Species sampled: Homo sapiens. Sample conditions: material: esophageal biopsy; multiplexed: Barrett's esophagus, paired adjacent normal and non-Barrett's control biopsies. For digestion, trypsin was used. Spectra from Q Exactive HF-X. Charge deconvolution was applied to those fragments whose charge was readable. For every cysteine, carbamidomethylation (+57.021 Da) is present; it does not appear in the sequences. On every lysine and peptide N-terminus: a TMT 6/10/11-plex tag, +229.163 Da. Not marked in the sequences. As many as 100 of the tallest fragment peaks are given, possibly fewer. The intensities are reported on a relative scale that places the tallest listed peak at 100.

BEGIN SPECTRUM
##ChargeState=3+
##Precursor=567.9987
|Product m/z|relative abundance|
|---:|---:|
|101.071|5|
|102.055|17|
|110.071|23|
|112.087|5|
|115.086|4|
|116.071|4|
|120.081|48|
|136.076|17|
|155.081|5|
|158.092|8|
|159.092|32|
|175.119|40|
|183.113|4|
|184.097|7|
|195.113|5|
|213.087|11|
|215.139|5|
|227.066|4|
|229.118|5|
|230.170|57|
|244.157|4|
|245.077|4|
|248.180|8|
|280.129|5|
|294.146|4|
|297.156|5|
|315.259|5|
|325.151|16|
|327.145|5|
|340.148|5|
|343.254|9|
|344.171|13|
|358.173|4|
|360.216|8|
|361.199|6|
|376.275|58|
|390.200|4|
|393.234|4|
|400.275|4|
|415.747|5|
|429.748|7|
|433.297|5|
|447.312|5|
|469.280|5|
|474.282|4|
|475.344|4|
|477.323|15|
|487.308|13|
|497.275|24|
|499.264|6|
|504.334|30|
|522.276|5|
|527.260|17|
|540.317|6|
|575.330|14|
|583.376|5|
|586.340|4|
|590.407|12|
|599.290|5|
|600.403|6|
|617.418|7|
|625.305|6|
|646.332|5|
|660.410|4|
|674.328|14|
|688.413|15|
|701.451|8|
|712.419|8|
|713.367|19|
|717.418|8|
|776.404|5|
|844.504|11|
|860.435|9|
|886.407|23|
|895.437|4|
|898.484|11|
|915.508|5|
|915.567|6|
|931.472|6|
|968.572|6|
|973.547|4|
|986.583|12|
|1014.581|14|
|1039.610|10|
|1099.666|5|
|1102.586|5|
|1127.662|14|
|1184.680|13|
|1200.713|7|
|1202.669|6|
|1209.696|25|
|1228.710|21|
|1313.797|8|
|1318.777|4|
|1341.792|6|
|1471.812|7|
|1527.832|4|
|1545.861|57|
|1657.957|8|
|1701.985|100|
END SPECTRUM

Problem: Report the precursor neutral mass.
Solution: The value is 1700.974 Da, the product of (m/z − 1.00728) and 3.

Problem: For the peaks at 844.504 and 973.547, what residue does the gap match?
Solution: gap=129.043; residue=glutamate (E); residue mass=129.043

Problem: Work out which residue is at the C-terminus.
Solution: Arginine (R).

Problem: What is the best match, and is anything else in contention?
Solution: ITREEGVLTLWR
Estimated confidence: 99%
Not ruled out: none

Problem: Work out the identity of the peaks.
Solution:
102.055 → imm E
112.087 → imm R-NH3
158.092 → y1-NH3
159.092 → imm W
175.119 → y1
230.170 → cleaved tag
315.259 → a1
343.254 → b1
344.171 → y2-NH3
361.199 → y2
429.748 → b5(2+)
474.282 → y3
575.330 → y4
583.376 → b3-NH3
600.403 → b3
688.413 → y5
712.419 → b4-NH3
844.504 → y7
898.484 → b6-NH3
915.508 → b6
973.547 → y8
986.583 → a7
1014.581 → b7
1099.666 → a8
1102.586 → y9
1127.662 → b8
1200.713 → a9
1228.710 → b9
1313.797 → a10
1341.792 → b10
1701.985 → parent

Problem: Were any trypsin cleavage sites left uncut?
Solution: 1 found, after R3.

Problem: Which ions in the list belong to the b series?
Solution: b1, b3, b5, b6, b7, b8, b9 and b10.